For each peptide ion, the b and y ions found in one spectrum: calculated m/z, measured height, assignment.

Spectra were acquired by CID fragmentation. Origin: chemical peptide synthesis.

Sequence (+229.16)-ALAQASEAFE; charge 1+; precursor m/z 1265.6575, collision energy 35
414.291	10	b2
485.328	14	b3
613.387	35	b4
684.424	32	b5
771.456	24	b6
900.499	69	b7
971.536	100	b8
1118.604	75	b9

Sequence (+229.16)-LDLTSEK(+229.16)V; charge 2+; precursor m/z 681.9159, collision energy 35
343.254	16	b1
458.281	100	b2
475.344	32	y2
571.365	35	b3
604.387	19	y3
623.376	77	b7^2+
672.413	90	b4
691.419	19	y4
759.445	6	b5
792.466	32	y5
888.488	23	b6
905.551	84	y6
1020.577	39	y7

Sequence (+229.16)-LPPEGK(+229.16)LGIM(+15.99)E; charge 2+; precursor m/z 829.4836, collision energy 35
343.254	32	b1
440.307	2	b2
540.845	3	b6^2+
578.285	3	y5
597.387	6	b7^2+
609.834	5	y9^2+
625.897	45	b8^2+
658.360	100	y10^2+
666.402	7	b4
682.439	12	b9^2+
723.424	6	b5
755.957	29	b10^2+
935.543	2	y6
992.565	7	y7
1080.682	2	b6
1121.607	1	y8
1218.660	4	y9
1250.787	2	b8
1315.713	57	y10

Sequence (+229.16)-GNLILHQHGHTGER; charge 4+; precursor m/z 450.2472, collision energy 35
175.119	7	y1
231.619	2	y4^2+
300.148	7	y5^2+
304.162	1	y2
328.659	7	y6^2+
353.501	15	y9^3+
361.183	8	y3
381.559	7	b8^3+
391.195	20	y10^3+
397.189	6	y7^2+
400.566	5	b9^3+
401.235	14	b2
428.890	9	y11^3+
439.276	26	b6^2+
461.218	3	y8^2+
462.231	19	y4
466.585	4	y12^3+
479.935	8	b11^3+
498.942	2	b12^3+
503.306	12	b7^2+
504.599	6	y13^3+
514.319	71	b3
529.747	52	y9^2+
541.957	37	b13^3+
571.835	14	b8^2+
586.289	100	y10^2+
599.290	4	y5
600.346	15	b9^2+
627.403	30	b4
642.831	7	y11^2+
656.311	6	y6
668.875	4	b10^2+
740.487	11	b5
793.370	6	y7
877.546	1	b6
921.429	3	y8

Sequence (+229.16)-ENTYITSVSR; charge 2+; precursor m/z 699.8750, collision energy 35
262.151	6	y2
331.695	23	y6^2+
359.213	37	b1
361.219	4	y3
413.227	1	y7^2+
448.251	13	y4
473.256	25	b2
549.299	33	y5
574.303	39	b3
662.383	27	y6
737.367	100	b4
825.446	41	y7
850.451	72	b5
926.494	57	y8
951.498	34	b6
1038.531	29	b7
1040.537	67	y9
1137.599	13	b8
1224.631	30	b9

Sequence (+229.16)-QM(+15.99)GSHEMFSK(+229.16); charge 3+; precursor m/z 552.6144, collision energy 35
376.276	29	y1
393.692	29	b5^2+
435.733	2	y5^2+
458.213	100	b6^2+
463.308	62	y2
504.263	11	y6^2+
505.264	4	b2
523.733	51	b7^2+
562.286	4	b3
576.289	4	y8^2+
597.268	27	b8^2+
610.376	76	y3
640.784	7	b9^2+
649.318	16	b4
741.417	62	y4
786.377	9	b5
870.459	18	y5

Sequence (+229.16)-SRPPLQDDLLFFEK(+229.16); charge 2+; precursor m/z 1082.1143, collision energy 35
376.276	23	y1
473.303	14	b2
505.318	13	y2
512.293	2	b7^2+
570.356	6	b3
570.829	1	y7^2+
626.348	3	b9^2+
652.387	24	y3
682.890	4	b10^2+
756.425	6	b11^2+
780.493	4	b5
799.455	25	y4
829.959	4	b12^2+
845.966	11	y12^2+
894.480	11	b13^2+
908.552	9	b6
912.539	11	y5
924.017	4	y13^2+
1023.578	89	b7
1025.623	94	y6
1138.605	100	b8
1140.650	77	y7
1251.689	6	b9
1255.677	10	y8
1364.774	13	b10
1383.736	3	y9
1496.820	1	y10
1511.842	13	b11
1593.873	2	y11
1658.910	9	b12
1690.925	27	y12
1787.953	20	b13

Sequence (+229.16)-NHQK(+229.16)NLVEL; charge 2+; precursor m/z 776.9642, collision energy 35
344.213	5	b1
481.272	4	b2
483.798	8	b4^2+
540.819	13	b5^2+
597.361	62	b6^2+
605.361	3	y8^2+
609.331	5	b3
646.896	95	b7^2+
711.417	100	b8^2+
944.598	6	y6
966.589	1	b4
1072.656	4	y7
1209.715	5	y8

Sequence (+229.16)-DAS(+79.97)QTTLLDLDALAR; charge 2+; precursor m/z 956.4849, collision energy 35
345.197	19	b1
359.240	6	y3
387.211	4	y7^2+
416.234	9	b2
430.277	39	y4
443.753	5	y8^2+
500.295	4	y9^2+
545.304	10	y5
550.819	4	y10^2+
583.233	11	b3
601.343	14	y11^2+
658.388	64	y6
665.372	12	y12^2+
711.291	10	b4
748.871	18	y13^2+
773.415	88	y7
784.390	29	y14^2+
812.339	30	b5
886.499	57	y8
913.387	100	b6
999.583	22	y9
1026.471	30	b7
1100.631	27	y10
1139.555	35	b8
1201.679	21	y11
1254.582	27	b9
1329.737	21	y12
1367.666	11	b10
1482.693	8	b11
1496.736	6	y13
1553.730	7	b12
1567.773	9	y14
1666.814	3	b13
1737.851	14	b14

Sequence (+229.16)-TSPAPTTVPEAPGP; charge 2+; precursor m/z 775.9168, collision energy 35
270.145	19	y3
341.182	3	y4
567.277	77	y6
586.340	3	b4
666.346	3	y7
767.393	8	y8
885.488	3	b7
965.494	3	y10
984.556	100	b8
1210.652	2	b10
1281.689	40	b11

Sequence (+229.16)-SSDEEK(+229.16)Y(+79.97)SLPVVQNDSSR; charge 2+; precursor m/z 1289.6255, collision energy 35
404.234	3	b2
464.210	5	y4
501.254	6	y9^2+
519.261	42	b3
578.253	6	y5
648.304	10	b4
706.311	16	y6
777.346	14	b5
789.379	6	b9^2+
805.380	23	y7
837.905	2	b10^2+
887.439	4	b11^2+
901.456	7	y13^2+
904.448	5	y8
965.977	3	y14^2+
1001.501	100	y9
1030.499	13	y15^2+
1058.024	3	b14^2+
1088.012	2	y16^2+
1114.585	18	y10
1115.538	16	b15^2+
1131.528	11	y17^2+
1134.604	19	b6
1159.054	4	b16^2+
1201.617	29	y11
1202.570	27	b17^2+
1377.634	8	b7
1444.647	7	y12
1464.666	7	b8
1577.750	33	b9
1773.871	13	b11
1801.905	5	y13
1872.940	9	b12
1930.947	2	y14

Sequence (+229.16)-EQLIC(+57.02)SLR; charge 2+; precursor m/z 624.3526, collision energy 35
175.119	2	y1
288.203	4	y2
359.213	44	b1
375.235	9	y3
487.271	37	b2
535.266	23	y4
600.355	100	b3
648.350	31	y5
713.440	83	b4
761.434	35	y6
873.470	40	b5
889.492	49	y7
960.502	43	b6
1073.586	23	b7

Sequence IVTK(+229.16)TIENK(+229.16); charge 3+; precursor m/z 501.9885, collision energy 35
188.642	3	y1^2+
213.160	3	b2
310.184	5	y3^2+
314.207	3	b3
336.236	5	b4^2+
366.726	4	y4^2+
376.276	28	y1
386.760	13	b5^2+
417.250	19	y5^2+
443.302	58	b6^2+
490.319	37	y2
507.823	2	b7^2+
564.845	7	b8^2+
595.879	7	y6^2+
619.361	100	y3
646.403	17	y7^2+
671.465	4	b4
732.445	5	y4
772.513	2	b5
833.493	2	y5
885.597	1	b6

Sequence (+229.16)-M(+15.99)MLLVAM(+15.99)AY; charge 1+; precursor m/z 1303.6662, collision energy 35
508.246	8	b2
621.330	16	b3
683.343	1	y6
734.414	47	b4
833.483	87	b5
904.520	70	b6
1051.555	51	b7
1122.592	100	b8